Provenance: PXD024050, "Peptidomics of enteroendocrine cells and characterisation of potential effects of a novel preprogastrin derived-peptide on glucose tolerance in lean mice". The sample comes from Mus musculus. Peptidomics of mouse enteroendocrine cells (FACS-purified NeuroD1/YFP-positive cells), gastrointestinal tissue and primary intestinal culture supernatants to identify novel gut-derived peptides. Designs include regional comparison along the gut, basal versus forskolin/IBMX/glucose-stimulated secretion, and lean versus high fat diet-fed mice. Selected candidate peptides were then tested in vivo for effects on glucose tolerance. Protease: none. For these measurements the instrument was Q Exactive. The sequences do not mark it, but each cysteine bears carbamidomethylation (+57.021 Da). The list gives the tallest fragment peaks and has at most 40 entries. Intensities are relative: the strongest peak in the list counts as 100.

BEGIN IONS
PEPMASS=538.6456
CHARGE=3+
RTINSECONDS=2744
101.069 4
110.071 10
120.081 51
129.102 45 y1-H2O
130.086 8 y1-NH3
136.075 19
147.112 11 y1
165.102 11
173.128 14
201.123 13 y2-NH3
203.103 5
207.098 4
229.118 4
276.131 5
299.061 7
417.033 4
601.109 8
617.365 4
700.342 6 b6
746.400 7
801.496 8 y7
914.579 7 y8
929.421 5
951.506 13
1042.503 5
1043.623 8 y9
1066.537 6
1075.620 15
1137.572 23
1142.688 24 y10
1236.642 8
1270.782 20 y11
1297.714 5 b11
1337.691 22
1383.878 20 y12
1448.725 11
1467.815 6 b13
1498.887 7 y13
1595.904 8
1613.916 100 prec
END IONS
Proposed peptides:
1) DDLKVELSQLRVAK (firm, 99%)
Chemical formula: C70H124N20O23
Monoisotopic mass: 1612.9148 Da
Cleavages seen: 9 of 13
Protein match: Large ribosomal subunit protein uL29 (Rpl35, Q6ZWV7)
Location: 22-35
Species: Mus musculus
Precursor neutral mass: 1612.915 Da